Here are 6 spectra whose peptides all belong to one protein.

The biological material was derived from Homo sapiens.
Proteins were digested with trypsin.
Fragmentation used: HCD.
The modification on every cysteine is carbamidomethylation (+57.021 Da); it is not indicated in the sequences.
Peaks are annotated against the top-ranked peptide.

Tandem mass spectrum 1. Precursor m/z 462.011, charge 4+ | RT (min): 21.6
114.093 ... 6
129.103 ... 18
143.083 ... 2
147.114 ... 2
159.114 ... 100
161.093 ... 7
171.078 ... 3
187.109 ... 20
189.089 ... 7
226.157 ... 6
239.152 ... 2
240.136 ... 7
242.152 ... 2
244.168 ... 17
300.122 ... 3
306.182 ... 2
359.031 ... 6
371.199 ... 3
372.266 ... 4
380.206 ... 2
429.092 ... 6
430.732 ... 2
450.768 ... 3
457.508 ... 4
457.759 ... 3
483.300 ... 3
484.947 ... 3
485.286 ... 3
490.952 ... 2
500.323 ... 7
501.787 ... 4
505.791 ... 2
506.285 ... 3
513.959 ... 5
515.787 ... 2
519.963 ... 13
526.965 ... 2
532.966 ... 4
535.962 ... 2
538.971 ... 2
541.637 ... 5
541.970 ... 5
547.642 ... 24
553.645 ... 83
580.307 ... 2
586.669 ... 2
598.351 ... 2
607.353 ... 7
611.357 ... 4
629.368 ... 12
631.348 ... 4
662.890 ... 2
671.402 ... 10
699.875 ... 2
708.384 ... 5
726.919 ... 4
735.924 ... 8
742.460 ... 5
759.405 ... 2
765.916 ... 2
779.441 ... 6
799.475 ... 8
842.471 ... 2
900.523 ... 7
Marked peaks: y1-H2O (129.103) | y1 (147.114) | a2 (159.114) | int(TS-CO) (161.093) | int(TS-H2O) (171.078) | b2 (187.109) | int(TS) (189.089) | y2-H2O (226.157) | y4-NH3²⁺ (242.152) | y2 (244.168) | y5-H2O²⁺ (306.182) | int(LEQ) (371.199) | y3 (372.266) | y8²⁺ (450.768) | parent-H2O⁴⁺ (457.508) | parent-NH3⁴⁺ (457.759) | y4-NH3 (483.300) | y13³⁺ (490.952) | y4 (500.323) | y9-H2O²⁺ (505.791) | y9-NH3²⁺ (506.285) | y14³⁺ (519.963) | y15³⁺ (553.645) | y16³⁺ (586.669) | y11-H2O²⁺ (598.351) | y11²⁺ (607.353) | y5-H2O (611.357) | y5 (629.368) | y12-NH3²⁺ (662.890) | y12²⁺ (671.402) | y13-H2O²⁺ (726.919) | y13²⁺ (735.924) | y14²⁺ (779.441) | y7 (799.475) | y8 (900.523)
Candidates, best first:
* SVTSEKGKQTGLEQKPK, high, 99%

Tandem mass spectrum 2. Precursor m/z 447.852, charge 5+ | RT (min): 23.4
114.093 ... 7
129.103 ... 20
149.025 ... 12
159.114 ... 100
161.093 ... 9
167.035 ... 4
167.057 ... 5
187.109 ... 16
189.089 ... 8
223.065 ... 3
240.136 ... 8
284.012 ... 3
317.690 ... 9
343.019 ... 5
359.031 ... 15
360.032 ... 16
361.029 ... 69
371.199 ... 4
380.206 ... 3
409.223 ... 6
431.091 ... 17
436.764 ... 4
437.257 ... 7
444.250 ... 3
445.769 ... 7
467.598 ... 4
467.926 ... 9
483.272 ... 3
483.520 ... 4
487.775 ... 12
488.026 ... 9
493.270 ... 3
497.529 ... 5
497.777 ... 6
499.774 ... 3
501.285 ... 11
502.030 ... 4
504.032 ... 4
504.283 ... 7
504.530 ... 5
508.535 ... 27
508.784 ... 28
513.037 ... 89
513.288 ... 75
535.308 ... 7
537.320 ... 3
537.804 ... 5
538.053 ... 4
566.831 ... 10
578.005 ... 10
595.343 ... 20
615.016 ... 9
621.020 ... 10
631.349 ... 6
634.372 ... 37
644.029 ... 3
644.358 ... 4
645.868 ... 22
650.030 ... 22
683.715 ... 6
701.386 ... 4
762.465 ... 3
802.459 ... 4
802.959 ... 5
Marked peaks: a2 (159.114) | b2 (187.109) | y5²⁺ (317.690) | y3 (409.223) | y7-H2O²⁺ (436.764) | y7-NH3²⁺ (437.257) | parent-H2O⁵⁺ (444.250) | y7²⁺ (445.769) | y8-H2O²⁺ (501.285) | y14³⁺ (535.308) | y4 (537.320) | y9²⁺ (566.831) | y15³⁺ (578.005) | y10²⁺ (595.343) | y16³⁺ (621.020) | y5 (634.372) | y11²⁺ (645.868) | y17³⁺ (650.030) | y18³⁺ (683.715) | y12-NH3²⁺ (701.386) | y6 (762.465) | y14²⁺ (802.459) | y14²⁺ 13C (802.959)
Candidates, best first:
* SVTSEKGKQTGLEQKPKFSR, high, 99%

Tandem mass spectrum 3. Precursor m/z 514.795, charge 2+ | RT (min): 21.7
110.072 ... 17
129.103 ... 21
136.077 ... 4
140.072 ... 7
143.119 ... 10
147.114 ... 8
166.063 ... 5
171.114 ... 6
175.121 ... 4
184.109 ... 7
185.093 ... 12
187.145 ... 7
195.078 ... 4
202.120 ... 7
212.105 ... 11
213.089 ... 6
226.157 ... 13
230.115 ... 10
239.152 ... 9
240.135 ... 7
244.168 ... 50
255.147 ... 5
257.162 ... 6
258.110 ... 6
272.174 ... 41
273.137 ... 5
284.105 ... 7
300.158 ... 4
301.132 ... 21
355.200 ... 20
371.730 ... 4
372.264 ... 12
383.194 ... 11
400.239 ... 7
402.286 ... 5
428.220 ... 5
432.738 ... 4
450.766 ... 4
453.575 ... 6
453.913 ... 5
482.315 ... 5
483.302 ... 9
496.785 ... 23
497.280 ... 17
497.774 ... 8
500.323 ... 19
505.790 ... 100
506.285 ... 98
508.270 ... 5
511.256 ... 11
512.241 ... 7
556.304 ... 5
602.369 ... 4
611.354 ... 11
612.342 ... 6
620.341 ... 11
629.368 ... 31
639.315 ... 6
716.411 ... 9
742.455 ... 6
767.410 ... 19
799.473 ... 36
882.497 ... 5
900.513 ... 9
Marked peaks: y1-H2O (129.103) | int(GL-CO) (143.119) | y1 (147.114) | int(GL) (171.114) | a2 (202.120) | b2-H2O (212.105) | b2-NH3 (213.089) | y2-H2O (226.157) | b2 (230.115) | y2 (244.168) | int(QK) (257.162) | int(EQ) (258.110) | int(GLE) (300.158) | y6²⁺ (371.730) | y3 (372.264) | b4-NH3 (383.194) | y7²⁺ (400.239) | int(GLEQ) (428.220) | b8-H2O²⁺ (432.738) | y8²⁺ (450.766) | y4-H2O (482.315) | y4-NH3 (483.302) | y4 (500.323) | parent-H2O²⁺ (505.790) | parent-NH3²⁺ (506.285) | b5-H2O (511.256) | b5-NH3 (512.241) | y5-H2O (611.354) | y5-NH3 (612.342) | y5 (629.368) | b6-H2O (639.315) | y6 (742.455) | b7-H2O (767.410) | y7 (799.473) | y8 (900.513)
Candidates, best first:
* QTGLEQKPK, high, 99%

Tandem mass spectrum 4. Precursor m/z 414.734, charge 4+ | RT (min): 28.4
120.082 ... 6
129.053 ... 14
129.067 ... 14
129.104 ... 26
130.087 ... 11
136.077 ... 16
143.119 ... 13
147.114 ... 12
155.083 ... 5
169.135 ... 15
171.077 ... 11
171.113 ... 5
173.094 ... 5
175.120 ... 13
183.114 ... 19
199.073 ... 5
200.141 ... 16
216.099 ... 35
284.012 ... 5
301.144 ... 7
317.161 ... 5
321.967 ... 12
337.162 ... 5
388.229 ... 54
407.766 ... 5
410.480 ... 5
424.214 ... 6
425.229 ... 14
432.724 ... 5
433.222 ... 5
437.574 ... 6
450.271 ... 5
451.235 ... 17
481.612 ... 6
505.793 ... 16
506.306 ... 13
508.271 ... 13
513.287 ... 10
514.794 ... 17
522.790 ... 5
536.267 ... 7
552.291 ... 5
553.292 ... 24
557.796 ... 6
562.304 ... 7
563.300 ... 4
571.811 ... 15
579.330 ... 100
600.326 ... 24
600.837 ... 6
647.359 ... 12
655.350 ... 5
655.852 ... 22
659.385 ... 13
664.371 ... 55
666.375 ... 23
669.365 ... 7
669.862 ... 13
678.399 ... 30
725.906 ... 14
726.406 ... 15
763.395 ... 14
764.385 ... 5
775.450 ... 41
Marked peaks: imm. F (120.082) | y1-H2O (129.104) | y1-NH3 (130.087) | y1 (147.114) | int(GP) (155.083) | b2-NH3 (199.073) | b2 (216.099) | y6²⁺ (388.229) | parent-NH3⁴⁺ (410.480) | int(RGPN) (425.229) | b8-NH3²⁺ (432.724) | int(FRE) (433.222) | y9-H2O²⁺ (513.287) | y4-NH3 (562.304) | y4 (579.330) | y11-NH3²⁺ (655.852) | y11²⁺ (664.371) | y5 (678.399) | y6 (775.450)
Candidates, best first:
* TNIQRGPNPVFREK, high, 99%

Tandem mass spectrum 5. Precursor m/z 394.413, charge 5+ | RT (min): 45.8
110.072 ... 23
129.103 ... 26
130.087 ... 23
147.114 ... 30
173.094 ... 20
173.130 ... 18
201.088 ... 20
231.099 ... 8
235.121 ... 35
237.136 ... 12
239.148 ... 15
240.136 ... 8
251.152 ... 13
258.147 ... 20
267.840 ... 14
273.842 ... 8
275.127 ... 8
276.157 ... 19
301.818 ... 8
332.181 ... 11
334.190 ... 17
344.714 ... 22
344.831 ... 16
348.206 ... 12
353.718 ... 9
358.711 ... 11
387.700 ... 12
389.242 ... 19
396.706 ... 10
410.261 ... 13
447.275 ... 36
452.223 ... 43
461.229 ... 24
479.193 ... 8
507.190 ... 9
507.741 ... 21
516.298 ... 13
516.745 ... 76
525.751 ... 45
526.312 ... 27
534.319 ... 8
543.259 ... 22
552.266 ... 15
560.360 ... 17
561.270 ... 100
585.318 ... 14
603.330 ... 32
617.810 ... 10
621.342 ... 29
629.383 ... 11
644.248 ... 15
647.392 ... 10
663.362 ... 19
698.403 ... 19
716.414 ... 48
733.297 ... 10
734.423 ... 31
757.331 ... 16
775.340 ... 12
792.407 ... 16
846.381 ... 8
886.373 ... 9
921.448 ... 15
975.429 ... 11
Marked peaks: imm. H (110.072) | y1-H2O (129.103) | y1-NH3 (130.087) | y1 (147.114) | int(AE-CO) (173.094) | int(AE) (201.088) | int(PH) (235.121) | int(HV) (237.136) | int(HL) (251.152) | y2-H2O (258.147) | int(HH) (275.127) | y2 (276.157) | y5²⁺ (332.181) | int(PHV) (334.190) | b3 (348.206) | b7-H2O²⁺ (358.711) | y6-H2O²⁺ (387.700) | y3 (389.242) | y6²⁺ (396.706) | b4 (447.275) | y7-H2O²⁺ (452.223) | y7²⁺ (461.229) | y8-H2O²⁺ (516.745) | y8²⁺ (525.751) | y9-H2O²⁺ (552.266) | b5 (560.360) | y9²⁺ (561.270) | y10²⁺ (617.810) | int(PHVLSS) (621.342) | b6-H2O (629.383) | b6 (647.392) | y5 (663.362) | b7-H2O (716.414) | b7 (734.423) | y6 (792.407) | y7 (921.448)
Candidates, best first:
* LPHVLSSIAEEEHHLEK, high, 99%

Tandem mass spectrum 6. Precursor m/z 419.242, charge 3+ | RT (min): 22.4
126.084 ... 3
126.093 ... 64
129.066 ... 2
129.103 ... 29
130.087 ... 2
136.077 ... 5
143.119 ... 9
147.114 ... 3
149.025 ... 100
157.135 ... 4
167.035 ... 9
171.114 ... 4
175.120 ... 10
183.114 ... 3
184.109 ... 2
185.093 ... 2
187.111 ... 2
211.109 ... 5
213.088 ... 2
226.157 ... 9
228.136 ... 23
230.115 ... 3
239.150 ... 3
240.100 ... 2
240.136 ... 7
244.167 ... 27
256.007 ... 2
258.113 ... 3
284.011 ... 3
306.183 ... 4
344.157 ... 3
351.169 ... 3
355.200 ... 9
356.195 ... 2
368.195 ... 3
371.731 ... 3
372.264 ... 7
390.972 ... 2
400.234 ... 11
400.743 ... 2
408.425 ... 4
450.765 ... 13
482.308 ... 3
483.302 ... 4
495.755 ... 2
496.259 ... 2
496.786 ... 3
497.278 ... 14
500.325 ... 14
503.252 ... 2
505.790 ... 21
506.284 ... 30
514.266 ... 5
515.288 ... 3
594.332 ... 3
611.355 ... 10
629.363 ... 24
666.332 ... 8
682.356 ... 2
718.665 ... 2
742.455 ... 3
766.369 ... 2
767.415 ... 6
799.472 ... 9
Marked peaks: y1-H2O (129.103) | y1-NH3 (130.087) | y1 (147.114) | b2-NH3 (211.109) | y2-H2O (226.157) | b2 (228.136) | y2 (244.167) | y5-H2O²⁺ (306.183) | b3 (356.195) | y6²⁺ (371.731) | y3 (372.264) | y7²⁺ (400.234) | y8²⁺ (450.765) | y4-NH3 (483.302) | b5-H2O (496.259) | y4 (500.325) | y9-H2O²⁺ (505.790) | y9-NH3²⁺ (506.284) | b5 (514.266) | y5-H2O (611.355) | y5 (629.363) | y6 (742.455) | y7 (799.472)
Candidates, best first:
* [+42.0106]-GKQTGLEQKPK, high, 99%

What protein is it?
Synaptotagmin-16 (SYT16, Q17RD7).

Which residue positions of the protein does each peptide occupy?
LPHVLSSIAEEEHHLEK (133-149), SVTSEKGKQTGLEQKPK (210-226), SVTSEKGKQTGLEQKPKFSR (210-229), GKQTGLEQKPK (216-226), QTGLEQKPK (218-226), TNIQRGPNPVFREK (404-417).

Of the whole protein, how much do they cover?
They cover 51 of 645 residues (8%).